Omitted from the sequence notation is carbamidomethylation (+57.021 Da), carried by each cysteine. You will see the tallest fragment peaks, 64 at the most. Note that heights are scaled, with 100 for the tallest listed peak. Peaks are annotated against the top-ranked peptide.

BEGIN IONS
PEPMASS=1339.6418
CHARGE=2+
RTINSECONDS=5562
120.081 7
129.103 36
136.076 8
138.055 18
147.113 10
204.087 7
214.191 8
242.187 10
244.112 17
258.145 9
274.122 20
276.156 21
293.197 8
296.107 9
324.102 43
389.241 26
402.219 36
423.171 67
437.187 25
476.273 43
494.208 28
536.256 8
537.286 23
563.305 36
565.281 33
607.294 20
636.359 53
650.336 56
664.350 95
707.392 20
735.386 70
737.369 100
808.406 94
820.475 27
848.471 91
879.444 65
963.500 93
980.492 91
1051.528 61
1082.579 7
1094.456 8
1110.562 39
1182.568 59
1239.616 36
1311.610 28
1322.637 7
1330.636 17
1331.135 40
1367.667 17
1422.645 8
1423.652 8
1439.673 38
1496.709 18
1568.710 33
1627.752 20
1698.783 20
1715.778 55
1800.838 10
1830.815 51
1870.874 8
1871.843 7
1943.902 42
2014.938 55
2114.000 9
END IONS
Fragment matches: 120.081 immonium F | 129.103 y_1-H2O | 136.076 immonium Y | 147.113 y_1 | 214.191 a_2 | 242.187 b_2 | 258.145 y_2-H2O | 274.122 int(LC) | 276.156 y_2 | 296.107 int(CY-CO) | 324.102 int(CY) | 389.241 y_3 | 402.219 b_3 | 423.171 int(CYV) | 437.187 int(LCY) | 476.273 y_4 | 494.208 int(CYVA) | 536.256 int(LCYV) | 537.286 a_4 | 563.305 y_5 | 565.281 b_4 | 636.359 a_5 | 650.336 y_6 | 664.350 b_5 | 707.392 a_6 | 735.386 b_6 | 737.369 y_7 | 808.406 y_8 | 820.475 a_7 | 848.471 b_7 | 879.444 y_9 | 963.500 b_8 | 980.492 y_10 | 1051.528 y_11 | 1082.579 a_9 | 1110.562 b_9 | 1182.568 y_12 | 1239.616 b_10 | 1311.610 y_13 | 1330.636 precursor-H2O 2+ | 1331.135 precursor-NH3 2+ | 1367.667 b_11 | 1422.645 y_14-NH3 | 1423.652 y_14-NH3 iso1 | 1439.673 y_14 | 1496.709 b_12 | 1568.710 y_15 | 1627.752 b_13 | 1698.783 b_14 | 1715.778 y_16 | 1830.815 y_17 | 1870.874 b_16 | 1943.902 y_18 | 2014.938 y_19 | 2114.000 y_20
Suggested sequence: KLCYVALDFEQEMATAASSSSLEK, probability 99%
Chemical formula: C115H184N28O41S2
Precursor mass error: +2.8 ppm
Matched intensity: 95%
Bond coverage: 22 of 23
Measured neutral mass: 2677.269 Da
Residues whose order the peaks leave open: K1-L2

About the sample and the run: The sample derives from Homo sapiens. Sample conditions: material: kidney tissue; method: LC-MS/MS, Q Exactive HF. Fragmentation type: HCD.